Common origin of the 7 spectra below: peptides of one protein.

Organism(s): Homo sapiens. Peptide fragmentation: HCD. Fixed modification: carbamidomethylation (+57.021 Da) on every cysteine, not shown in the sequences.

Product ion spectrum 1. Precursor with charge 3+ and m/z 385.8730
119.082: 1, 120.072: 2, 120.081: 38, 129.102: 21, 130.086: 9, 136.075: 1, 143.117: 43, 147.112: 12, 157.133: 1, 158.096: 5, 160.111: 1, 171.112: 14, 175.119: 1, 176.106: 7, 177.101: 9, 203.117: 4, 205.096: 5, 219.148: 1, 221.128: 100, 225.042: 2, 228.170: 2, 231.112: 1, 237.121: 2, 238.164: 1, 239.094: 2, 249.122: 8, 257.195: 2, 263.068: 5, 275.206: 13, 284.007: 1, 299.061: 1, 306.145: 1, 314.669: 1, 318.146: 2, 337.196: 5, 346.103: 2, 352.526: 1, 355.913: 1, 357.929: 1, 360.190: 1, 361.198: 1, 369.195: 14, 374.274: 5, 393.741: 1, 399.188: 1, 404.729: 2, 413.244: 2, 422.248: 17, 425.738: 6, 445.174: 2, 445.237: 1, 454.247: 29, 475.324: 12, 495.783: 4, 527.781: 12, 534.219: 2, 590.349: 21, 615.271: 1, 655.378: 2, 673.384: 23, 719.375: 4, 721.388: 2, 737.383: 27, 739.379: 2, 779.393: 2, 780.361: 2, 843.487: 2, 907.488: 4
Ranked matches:
1) TFGLM(ox)DTVKK | 0.99
Peak assignments:
120.081: imm. F
129.102: y1-H2O
130.086: y1-NH3
143.117: internal GL-CO
147.112: y1
171.112: internal GL
177.101: internal FG-CO
205.096: internal FG
221.128: a2
228.170: internal VK
231.112: b2-H2O
238.164: y4^2
249.122: b2
257.195: y2-H2O
263.068: internal M(ox)D
275.206: y2
306.145: b3
318.146: internal GLM(ox)
337.196: y6-CH4SO^2
360.190: y6-H2O^2
369.195: y6^2
374.274: y3
393.741: y7-CH4SO^2
422.248: y8-CH4SO^2
425.738: y7^2
454.247: y8^2
475.324: y4
495.783: y9-CH4SO^2
527.781: y9^2
590.349: y5
673.384: y6-CH4SO
719.375: y6-H2O
737.383: y6
843.487: y8-CH4SO
907.488: y8

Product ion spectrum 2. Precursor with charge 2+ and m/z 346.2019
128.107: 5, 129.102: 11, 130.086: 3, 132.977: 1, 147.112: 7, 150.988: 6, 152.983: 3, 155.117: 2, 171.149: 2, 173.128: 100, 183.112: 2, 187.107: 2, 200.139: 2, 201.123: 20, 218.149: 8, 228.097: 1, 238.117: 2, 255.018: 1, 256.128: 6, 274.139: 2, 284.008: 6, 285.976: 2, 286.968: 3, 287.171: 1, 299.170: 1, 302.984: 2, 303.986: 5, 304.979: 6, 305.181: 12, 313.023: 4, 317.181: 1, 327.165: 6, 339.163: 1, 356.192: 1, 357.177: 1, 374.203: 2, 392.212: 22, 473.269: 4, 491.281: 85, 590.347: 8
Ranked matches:
1) TVVSSAK | 0.99
Peak assignments:
129.102: y1-H2O
130.086: y1-NH3
147.112: y1
173.128: a2
183.112: b2-H2O
187.107: internal VS
200.139: y2-H2O
201.123: b2
218.149: y2
256.128: internal VSS-H2O
274.139: internal VSS
287.171: y3-H2O
305.181: y3
374.203: y4-H2O
392.212: y4
473.269: y5-H2O
491.281: y5
590.347: y6

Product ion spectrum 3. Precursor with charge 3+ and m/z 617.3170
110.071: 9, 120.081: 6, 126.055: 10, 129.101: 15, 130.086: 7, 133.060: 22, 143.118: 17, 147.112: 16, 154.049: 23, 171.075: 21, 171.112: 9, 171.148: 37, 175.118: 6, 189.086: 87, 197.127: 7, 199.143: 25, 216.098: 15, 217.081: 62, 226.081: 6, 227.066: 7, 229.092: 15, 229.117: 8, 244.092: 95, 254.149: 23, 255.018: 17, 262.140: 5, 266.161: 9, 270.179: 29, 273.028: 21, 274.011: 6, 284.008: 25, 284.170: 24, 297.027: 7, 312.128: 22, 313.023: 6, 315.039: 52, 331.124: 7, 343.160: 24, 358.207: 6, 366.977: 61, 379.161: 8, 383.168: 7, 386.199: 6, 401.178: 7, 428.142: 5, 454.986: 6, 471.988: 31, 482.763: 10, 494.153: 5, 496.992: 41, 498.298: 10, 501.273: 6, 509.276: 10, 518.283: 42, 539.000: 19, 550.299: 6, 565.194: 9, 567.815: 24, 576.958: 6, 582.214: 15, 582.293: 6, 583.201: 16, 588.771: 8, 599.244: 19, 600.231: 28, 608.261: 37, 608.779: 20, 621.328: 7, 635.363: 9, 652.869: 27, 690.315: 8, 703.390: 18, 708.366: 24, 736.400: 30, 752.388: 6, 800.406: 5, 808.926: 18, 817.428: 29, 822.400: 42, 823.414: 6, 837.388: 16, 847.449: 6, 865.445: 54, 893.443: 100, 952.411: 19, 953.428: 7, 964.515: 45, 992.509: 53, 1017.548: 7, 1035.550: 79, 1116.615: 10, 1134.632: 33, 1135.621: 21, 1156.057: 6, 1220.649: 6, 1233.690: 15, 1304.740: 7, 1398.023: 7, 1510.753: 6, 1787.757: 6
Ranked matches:
1) SENNTAVVAVETHTIHK | 0.99
Peak assignments:
110.071: imm. H
129.101: y1-H2O
130.086: y1-NH3
147.112: y1
189.086: a2
217.081: b2
266.161: y2-H2O
270.179: internal AVV
284.170: y2
331.124: b3
386.199: internal NTAV
401.178: internal NNTA
428.142: b4-NH3
482.763: y8^2
498.298: y4
509.276: y9-H2O^2
518.283: y9^2
567.815: y10^2
599.244: b6-H2O
600.231: b6-NH3
635.363: y5
652.869: y12^2
703.390: y13^2
736.400: y6
808.926: y15-NH3^2
817.428: y15^2
847.449: y7-H2O
865.445: y7
964.515: y8
1017.548: y9-H2O
1035.550: y9
1116.615: y10-H2O
1134.632: y10
1233.690: y11
1304.740: y12

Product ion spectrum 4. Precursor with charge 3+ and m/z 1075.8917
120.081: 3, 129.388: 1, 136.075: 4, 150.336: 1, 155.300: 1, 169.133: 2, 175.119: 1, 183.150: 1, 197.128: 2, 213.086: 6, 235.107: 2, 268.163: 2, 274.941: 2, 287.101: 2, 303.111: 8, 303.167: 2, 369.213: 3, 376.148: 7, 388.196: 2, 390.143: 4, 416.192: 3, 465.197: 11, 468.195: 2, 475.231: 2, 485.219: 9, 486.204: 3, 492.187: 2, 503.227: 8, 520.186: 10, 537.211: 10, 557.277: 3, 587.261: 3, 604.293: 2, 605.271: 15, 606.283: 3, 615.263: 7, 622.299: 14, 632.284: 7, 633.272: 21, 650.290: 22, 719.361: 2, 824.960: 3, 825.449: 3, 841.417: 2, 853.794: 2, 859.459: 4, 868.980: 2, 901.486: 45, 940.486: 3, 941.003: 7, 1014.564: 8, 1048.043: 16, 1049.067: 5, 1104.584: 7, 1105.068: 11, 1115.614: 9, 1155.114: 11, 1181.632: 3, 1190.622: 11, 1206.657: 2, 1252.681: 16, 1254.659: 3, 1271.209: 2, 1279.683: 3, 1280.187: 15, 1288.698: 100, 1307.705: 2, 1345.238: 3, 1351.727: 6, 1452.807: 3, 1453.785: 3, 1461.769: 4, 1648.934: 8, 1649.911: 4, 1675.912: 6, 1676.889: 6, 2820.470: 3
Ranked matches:
1) FSMGNIPVATLSQGSSPVTVHTLPSGPQLFR | 0.99
Peak assignments:
120.081: imm. F
169.133: internal PV-CO
175.119: y1
197.128: internal PV
235.107: b2
268.163: internal PVA
303.111: internal MGN
369.213: internal PVAT
390.143: internal SMGN
416.192: internal MGNI
520.186: b5-NH3
537.211: b5
622.299: a6
632.284: b6-H2O
633.272: b6-NH3
650.290: b6
824.960: y15^2
859.459: y16-H2O^2
901.486: y8
940.486: y18^2
1014.564: y9
1048.043: y20^2
1104.584: y21^2
1115.614: y10
1155.114: y22^2
1181.632: y23-H2O^2
1190.622: y23^2
1252.681: y11
1279.683: y25-H2O^2
1280.187: y25-NH3^2
1288.698: y25^2
1345.238: y26^2
1351.727: y12
1452.807: y13
1648.934: y15

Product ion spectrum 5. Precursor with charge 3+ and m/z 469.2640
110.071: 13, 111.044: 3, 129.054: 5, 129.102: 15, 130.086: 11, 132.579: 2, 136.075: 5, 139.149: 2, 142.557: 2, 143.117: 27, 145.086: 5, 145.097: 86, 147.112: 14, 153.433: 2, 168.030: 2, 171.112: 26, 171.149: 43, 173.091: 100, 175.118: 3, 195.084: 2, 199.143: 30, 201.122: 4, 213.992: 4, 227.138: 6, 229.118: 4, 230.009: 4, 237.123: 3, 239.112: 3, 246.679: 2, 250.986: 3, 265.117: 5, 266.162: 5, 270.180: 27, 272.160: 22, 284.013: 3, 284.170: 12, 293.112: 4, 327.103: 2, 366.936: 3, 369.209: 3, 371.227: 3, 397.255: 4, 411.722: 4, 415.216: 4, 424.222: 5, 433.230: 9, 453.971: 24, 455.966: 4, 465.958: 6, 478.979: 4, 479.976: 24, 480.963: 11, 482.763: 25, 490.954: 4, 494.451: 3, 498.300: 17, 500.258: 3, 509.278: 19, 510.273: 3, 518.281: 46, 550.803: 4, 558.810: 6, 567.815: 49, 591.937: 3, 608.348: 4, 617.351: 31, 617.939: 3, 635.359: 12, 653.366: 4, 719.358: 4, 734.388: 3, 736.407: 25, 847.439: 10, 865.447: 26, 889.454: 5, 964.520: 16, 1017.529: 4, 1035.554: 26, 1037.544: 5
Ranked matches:
1) TAVVAVETHTIHK | 0.99
Peak assignments:
110.071: imm. H
129.102: y1-H2O
130.086: y1-NH3
143.117: internal AV-CO
145.097: a2
147.112: y1
171.112: internal AV
171.149: internal VV-CO
173.091: b2
199.143: internal VV
201.122: internal VE-CO
229.118: internal VE
239.112: internal TH
266.162: y2-H2O
270.180: internal AVV
272.160: b3
284.170: y2
371.227: b4
397.255: y3
424.222: y7-H2O^2
433.230: y7^2
482.763: y8^2
498.300: y4
509.278: y9-H2O^2
518.281: y9^2
558.810: y10-H2O^2
567.815: y10^2
608.348: y11-H2O^2
617.351: y11^2
635.359: y5
736.407: y6
847.439: y7-H2O
865.447: y7
964.520: y8
1035.554: y9

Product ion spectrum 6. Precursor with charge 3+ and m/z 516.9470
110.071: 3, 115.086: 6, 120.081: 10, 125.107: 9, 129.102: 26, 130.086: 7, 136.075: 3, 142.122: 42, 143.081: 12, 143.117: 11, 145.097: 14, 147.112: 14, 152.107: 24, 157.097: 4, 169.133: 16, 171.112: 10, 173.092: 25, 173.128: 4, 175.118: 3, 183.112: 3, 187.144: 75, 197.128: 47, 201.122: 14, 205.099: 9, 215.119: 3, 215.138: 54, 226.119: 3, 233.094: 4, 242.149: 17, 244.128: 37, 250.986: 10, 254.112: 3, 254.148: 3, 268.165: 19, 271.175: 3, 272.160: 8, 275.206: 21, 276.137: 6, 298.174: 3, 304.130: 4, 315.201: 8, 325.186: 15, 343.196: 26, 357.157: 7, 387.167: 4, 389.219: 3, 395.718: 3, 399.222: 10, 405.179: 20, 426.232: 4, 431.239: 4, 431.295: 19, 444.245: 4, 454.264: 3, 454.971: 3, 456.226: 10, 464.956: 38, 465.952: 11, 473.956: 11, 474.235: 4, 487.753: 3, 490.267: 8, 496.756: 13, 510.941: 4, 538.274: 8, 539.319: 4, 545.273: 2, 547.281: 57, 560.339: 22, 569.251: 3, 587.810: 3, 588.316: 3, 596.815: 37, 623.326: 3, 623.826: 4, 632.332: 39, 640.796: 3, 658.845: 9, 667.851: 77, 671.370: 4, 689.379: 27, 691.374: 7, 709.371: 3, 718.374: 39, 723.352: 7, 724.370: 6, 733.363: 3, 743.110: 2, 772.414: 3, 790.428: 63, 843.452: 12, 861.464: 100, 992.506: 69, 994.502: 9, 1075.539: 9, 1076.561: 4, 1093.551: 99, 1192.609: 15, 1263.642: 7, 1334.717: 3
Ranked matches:
1) LTAAVTMATEEGVKK | 0.99
Peak assignments:
115.086: internal AA-CO
129.102: y1-H2O
130.086: y1-NH3
143.081: internal AA
143.117: internal AV-CO
145.097: internal TA-CO
147.112: y1
157.097: internal GV
171.112: internal AV
173.092: internal TA
173.128: internal VT-CO
183.112: internal VT-H2O
187.144: a2
197.128: b2-H2O
201.122: internal VT
205.099: internal TM-CO
215.138: b2
226.119: internal TAA-H2O
233.094: internal TM
242.149: internal AAV
244.128: internal TAA
268.165: b3-H2O
272.160: y5-NH3^2
275.206: y2
304.130: internal TMA
343.196: internal TAAV
395.718: y7^2
405.179: internal TMAT
431.239: y8^2
431.295: y4
487.753: y9-H2O^2
496.756: y9^2
510.941: p-H2O^3
538.274: y10-H2O^2
539.319: b6-H2O
547.281: y10^2
560.339: y5
587.810: y11-H2O^2
588.316: y11-H2O^2 13C
596.815: y11^2
623.326: y12-H2O^2
623.826: y12-H2O^2 13C
632.332: y12^2
658.845: y13-H2O^2
667.851: y13^2
671.370: y6-H2O
689.379: y6
709.371: y14-H2O^2
718.374: y14^2
772.414: y7-H2O
790.428: y7
843.452: y8-H2O
861.464: y8
992.506: y9
1075.539: y10-H2O
1093.551: y10
1192.609: y11

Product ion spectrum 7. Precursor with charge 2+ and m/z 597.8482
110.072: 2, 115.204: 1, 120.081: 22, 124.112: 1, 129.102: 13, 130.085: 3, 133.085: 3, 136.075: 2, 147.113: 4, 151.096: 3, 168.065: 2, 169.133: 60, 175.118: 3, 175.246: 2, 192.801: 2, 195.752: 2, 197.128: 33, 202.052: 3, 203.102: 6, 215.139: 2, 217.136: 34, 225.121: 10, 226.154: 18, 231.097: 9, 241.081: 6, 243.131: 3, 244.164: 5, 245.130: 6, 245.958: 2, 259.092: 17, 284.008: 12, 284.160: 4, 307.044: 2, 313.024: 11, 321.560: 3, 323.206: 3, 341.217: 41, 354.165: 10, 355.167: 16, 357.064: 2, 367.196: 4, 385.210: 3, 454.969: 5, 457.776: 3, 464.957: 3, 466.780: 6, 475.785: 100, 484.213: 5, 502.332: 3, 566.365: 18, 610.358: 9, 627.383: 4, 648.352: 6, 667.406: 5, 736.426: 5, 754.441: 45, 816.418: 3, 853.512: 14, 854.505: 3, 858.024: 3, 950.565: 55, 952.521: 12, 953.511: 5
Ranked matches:
1) LMPVSTPKPPK | 0.99
Peak assignments:
129.102: y1-H2O
130.085: y1-NH3
147.113: y1
169.133: internal PV-CO
197.128: internal PV
217.136: a2
226.154: y2-H2O
244.164: y2
245.130: b2
284.160: internal PVS
323.206: y3-H2O
341.217: y3
466.780: y9-H2O^2
475.785: y9^2
566.365: y5
610.358: internal PVSTPK
667.406: y6
736.426: y7-H2O
754.441: y7
853.512: y8
950.565: y9

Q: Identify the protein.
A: Glucocorticoid modulatory element-binding protein 1 (GMEB1, Q9Y692).

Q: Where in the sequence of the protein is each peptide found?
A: SENNTAVVAVETHTIHK (59-75), TAVVAVETHTIHK (63-75), LTAAVTMATEEGVKK (233-247), TFGLMDTVKK (310-319), LMPVSTPKPPK (368-378), FSMGNIPVATLSQGSSPVTVHTLPSGPQLFR (417-447), TVVSSAK (450-456).

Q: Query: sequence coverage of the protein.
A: 91/573 residues (16%).